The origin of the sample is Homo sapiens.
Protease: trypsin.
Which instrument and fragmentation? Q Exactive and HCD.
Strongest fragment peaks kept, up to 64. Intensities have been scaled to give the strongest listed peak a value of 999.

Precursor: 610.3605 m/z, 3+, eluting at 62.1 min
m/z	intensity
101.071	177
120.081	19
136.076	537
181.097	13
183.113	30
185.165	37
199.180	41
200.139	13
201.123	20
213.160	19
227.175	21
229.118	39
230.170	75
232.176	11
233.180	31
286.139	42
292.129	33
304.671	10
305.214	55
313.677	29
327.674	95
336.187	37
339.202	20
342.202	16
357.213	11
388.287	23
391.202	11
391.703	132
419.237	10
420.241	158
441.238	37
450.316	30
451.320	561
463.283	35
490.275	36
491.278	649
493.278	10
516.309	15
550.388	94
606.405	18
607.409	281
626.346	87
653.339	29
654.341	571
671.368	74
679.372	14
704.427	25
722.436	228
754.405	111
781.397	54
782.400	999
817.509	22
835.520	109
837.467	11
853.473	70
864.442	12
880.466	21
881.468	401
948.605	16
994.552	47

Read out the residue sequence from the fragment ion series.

With m/z 610.3605 and charge 3+, the precursor has a neutral mass of 1828.060 Da.

Reading the y ions from the C-terminus, with water plus a proton (19.018) as the start:
y1 451.320: +432.302 = K(+304.21)
y2 550.388: +99.068 = V
y3 607.409: +57.021 = G
y4 722.436: +115.027 = D
y5 835.520: +113.084 = L/I
y6 948.605: +113.085 = L/I
From the final y ion to the whole peptide (MH+): 880.46 = a stretch that the mass alone does not identify

b ions: N-terminus first, starting mass one proton (1.007):
b1 420.241: +419.234 = D with the terminal +304.21
b2 491.278: +71.037 = A
b3 654.341: +163.063 = Y
b4 782.400: +128.059 = Q
b5 881.468: +99.068 = V
b6 994.552: +113.084 = L/I

The matched peptide is [+304.2071]-DAYQVILDGVK[+304.2071], calculated mass 1828.059 Da. These steps cannot tell L from I.

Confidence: 99%
Labelled peaks:
  782.400 b4
  491.278 b2
  654.341 b3
  451.320 y1
  136.076 immonium Y
  881.468 b5
  607.409 y3
  722.436 y4
  101.071 immonium Q
  420.241 b1
  754.405 a4
  835.520 y5
  550.388 y2
  626.346 a3
  853.473 a5
  305.214 cleaved tag
  994.552 b6
  286.139 internal LDG
  199.180 internal IL-CO
  229.118 internal LD
  185.165 internal VI-CO
  463.283 a2
  292.129 internal YQ
  704.427 y4-H2O
  817.509 y5-H2O
  227.175 internal IL
  201.123 internal LD-CO
  213.160 internal VI
  342.202 internal ILD
  948.605 y6
  864.442 b5-NH3